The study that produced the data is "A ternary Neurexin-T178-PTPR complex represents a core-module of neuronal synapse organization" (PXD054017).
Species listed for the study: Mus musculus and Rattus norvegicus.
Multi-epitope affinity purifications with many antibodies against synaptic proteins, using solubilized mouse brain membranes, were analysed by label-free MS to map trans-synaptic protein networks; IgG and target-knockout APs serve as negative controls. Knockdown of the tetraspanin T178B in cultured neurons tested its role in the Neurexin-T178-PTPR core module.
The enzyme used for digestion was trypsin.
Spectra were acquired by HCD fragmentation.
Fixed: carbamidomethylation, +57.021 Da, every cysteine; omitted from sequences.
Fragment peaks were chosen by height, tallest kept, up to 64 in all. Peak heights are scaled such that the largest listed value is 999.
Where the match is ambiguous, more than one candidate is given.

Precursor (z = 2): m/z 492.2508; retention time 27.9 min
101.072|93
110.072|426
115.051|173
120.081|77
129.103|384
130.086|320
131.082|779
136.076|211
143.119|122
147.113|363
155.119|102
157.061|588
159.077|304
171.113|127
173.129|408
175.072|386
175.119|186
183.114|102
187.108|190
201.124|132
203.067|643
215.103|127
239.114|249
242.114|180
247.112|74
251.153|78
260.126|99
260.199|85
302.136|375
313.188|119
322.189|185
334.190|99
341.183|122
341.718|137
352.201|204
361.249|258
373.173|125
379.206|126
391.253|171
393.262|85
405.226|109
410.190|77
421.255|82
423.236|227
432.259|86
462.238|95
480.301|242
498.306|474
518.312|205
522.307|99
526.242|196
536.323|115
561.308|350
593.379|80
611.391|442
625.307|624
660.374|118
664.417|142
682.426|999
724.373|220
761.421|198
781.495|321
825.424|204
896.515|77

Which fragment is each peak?
147.11 y_1 | 379.21 y_3 | 526.24 y_4 | 625.31 y_5 | 724.37 y_6 | 825.42 y_7 | 159.08 b_2 | 260.13 b_3 | 129.10 y_1-H2O | 130.09 y_1-NH3 | 462.24 y_4-CH4SO | 561.31 y_5-CH4SO | 660.37 y_6-CH4SO | 761.42 y_7-CH4SO | 242.11 b_3-H2O | 341.18 b_4-H2O | 131.08 a_2

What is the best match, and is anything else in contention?
1) SATVVM(ox)MTK [90%]
2) SATVVMM(ox)TK [10%]
Probably co-isolated: SDVAIHTLK (2+, m/z 492.28): 203.07 b_2 | 260.20 y_2 | 302.14 b_3 | 361.25 y_3 | 373.17 b_4 | 498.31 y_4 | 611.39 y_5 | 682.43 y_6 | 781.50 y_7